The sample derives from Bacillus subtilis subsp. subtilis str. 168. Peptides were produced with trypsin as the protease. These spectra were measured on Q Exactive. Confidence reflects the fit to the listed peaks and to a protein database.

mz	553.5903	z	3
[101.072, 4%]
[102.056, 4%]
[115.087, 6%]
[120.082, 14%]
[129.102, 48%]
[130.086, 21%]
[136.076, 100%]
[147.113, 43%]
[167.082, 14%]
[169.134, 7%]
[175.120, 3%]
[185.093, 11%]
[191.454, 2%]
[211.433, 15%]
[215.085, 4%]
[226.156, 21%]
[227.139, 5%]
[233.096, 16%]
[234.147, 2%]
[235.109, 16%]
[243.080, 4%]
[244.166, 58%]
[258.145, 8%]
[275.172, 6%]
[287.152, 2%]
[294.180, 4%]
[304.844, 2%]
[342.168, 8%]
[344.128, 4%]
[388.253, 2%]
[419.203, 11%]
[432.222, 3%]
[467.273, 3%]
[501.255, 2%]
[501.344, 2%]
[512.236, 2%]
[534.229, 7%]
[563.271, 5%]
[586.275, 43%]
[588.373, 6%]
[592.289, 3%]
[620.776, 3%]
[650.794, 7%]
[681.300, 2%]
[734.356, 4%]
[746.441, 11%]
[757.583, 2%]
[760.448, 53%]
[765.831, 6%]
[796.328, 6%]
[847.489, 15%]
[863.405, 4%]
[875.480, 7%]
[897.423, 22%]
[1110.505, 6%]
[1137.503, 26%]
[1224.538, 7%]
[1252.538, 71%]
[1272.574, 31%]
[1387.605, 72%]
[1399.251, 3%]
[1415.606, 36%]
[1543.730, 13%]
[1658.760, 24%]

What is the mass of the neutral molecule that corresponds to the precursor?
The expression (m/z − 1.00728) × 3 evaluates to 1657.749 Da.

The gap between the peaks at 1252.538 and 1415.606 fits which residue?
The interval measures 163.068 and matches tyrosine (Y), residue mass 163.063.

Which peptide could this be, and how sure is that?
DFRDFDRGENYPK
Confidence: 99%
Runners-up: n/a

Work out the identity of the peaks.
immonium Y at 136.08, a11 at 1387.61, b10 at 1252.54, y2 at 244.17, y1-H2O at 129.10, y1 at 147.11, b11 at 1415.61, p at 1658.76, y2-H2O at 226.16, y1-NH3 at 130.09, a2 at 235.11, immonium F at 120.08, y12 at 1543.73, b3 at 419.20, a10 at 1224.54, b4 at 534.23, b6 at 796.33, y9 2+ at 563.27, y2-NH3 at 227.14, immonium E at 102.06, y7 2+ at 432.22, b5 at 681.30

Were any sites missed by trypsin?
Total missed: 2 (after R3 and R7).

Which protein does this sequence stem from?
2,3-bisphosphoglycerate-independent phosphoglycerate mutase (gpmI, P39773), residues 276 to 288.

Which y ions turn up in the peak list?
y1, y2, y7, y9 and y12.

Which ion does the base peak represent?
The ion at m/z 136.076 is immonium Y, corresponding to the immonium ion of tyrosine.